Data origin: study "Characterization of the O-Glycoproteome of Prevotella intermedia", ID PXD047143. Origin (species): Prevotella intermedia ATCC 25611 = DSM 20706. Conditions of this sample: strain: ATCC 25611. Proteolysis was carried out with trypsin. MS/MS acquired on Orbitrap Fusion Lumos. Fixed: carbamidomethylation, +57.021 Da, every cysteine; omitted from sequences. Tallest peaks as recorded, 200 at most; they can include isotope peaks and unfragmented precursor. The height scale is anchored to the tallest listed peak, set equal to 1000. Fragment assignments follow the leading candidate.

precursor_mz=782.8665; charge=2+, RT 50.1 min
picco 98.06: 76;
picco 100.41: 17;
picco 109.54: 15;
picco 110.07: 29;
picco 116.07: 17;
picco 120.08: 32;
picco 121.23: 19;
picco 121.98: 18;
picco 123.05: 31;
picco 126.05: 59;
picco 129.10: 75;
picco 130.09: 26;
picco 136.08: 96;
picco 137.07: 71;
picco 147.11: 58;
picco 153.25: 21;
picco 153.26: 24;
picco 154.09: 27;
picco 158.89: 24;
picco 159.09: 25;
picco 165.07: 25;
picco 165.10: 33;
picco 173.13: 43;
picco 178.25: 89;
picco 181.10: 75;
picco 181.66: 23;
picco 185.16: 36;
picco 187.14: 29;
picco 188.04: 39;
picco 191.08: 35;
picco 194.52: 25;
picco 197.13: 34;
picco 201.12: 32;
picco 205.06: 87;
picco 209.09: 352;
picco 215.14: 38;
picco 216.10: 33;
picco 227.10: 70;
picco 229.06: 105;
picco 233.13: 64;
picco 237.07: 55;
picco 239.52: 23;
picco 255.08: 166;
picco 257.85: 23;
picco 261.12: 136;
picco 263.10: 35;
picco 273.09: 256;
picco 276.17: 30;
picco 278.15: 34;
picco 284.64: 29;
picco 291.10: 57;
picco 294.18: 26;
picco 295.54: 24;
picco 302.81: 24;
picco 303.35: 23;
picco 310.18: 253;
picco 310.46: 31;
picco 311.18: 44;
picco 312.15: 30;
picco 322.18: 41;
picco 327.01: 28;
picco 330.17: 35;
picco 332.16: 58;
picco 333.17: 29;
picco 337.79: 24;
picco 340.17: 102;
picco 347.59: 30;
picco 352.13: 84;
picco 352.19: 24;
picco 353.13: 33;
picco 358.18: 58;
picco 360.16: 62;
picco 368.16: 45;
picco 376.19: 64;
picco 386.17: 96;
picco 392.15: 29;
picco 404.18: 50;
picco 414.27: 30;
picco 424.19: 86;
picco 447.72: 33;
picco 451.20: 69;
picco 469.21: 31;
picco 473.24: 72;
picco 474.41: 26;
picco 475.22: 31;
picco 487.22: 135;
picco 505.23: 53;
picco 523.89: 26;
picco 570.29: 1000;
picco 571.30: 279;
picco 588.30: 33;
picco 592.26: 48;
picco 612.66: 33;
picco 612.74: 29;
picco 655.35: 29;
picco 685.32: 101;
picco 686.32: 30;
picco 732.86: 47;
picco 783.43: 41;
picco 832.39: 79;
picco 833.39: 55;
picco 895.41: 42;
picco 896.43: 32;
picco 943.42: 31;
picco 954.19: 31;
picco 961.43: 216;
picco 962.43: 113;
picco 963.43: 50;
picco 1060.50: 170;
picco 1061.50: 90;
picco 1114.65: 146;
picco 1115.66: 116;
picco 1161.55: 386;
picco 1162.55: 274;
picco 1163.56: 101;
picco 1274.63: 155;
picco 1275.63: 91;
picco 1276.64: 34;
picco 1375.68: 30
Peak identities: y1 +K 147.11, y2 +Y 310.18, y3 +Y 473.24, y4 +P 570.29, y5 +D 685.32, y6 +F 832.39, y7 +E 961.43, y8 +V 1060.50, y9 +T 1161.55, y10 +I 1274.63, y11 +T 1375.68, b2 +(ac)-M(ox)T 291.10, b3 +I 404.18, b4 +T 505.23, y1-H2O 129.10, y1-NH3 130.09, y7-H2O 943.42, b2-CH4SO 227.10, b2-H2O 273.09, b3-H2O 386.17, b4-H2O 487.22, a2 263.10, a3 376.19, TV-CO internal 173.13, TI-CO internal 187.14, TI-H2O internal 197.13, TV internal 201.12, TI internal 215.14, PY-CO internal 233.13, PY internal 261.12, TVE-H2O internal 312.15, TVE internal 330.17, EFD internal 392.15, PYY internal 424.19, imm F 120.08, imm Y 136.08, y2 iso1 311.18, y4 iso1 571.30, y5 iso1 686.32, y6 iso1 833.39, y7 iso1 962.43, y7 iso2 963.43, y8 iso1 1061.50, y9 iso1 1162.55, y9 iso2 1163.56, y10 iso1 1275.63, y10 iso2 1276.64
Possible peptides:
1) (ac)-M(ox)TITVEFDPYYK, 0.90
Mods: acetylation on the N-terminus and oxidation on M1; Error: +1.1 ppm; Bond coverage: 11 of 11; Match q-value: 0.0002; Observed mass: 1563.718 Da; Residues the ladder does not order: none